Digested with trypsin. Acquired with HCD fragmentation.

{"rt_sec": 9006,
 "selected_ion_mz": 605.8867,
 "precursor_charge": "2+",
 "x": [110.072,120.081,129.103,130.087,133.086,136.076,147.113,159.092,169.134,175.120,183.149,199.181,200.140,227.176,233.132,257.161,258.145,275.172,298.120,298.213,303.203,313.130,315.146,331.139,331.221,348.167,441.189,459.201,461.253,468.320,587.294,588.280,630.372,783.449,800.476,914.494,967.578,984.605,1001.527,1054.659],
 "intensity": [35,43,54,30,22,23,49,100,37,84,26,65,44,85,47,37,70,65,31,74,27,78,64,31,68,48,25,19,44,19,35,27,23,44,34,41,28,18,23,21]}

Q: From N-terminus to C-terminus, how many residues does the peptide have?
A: It has 11 residues.

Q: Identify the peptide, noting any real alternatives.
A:
  LLALGLVAERR: 0.99

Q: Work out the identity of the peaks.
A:
175.120: y1 +R
331.221: y2 +R
630.372: y5 +VAE
800.476: y7 +GL
984.605: y9 +AL
227.176: b2 +LL
298.213: b3 +A
468.320: b5 +LG
783.449: y7-17
967.578: y9-17
199.181: a2

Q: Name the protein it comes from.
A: Protein timeless homolog (TIMELESS, Q9UNS1), residues 931 to 941.

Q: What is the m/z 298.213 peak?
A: The ion observed at m/z 298.213 is b3. It represents the first 3 residues (LLA), charge 1+.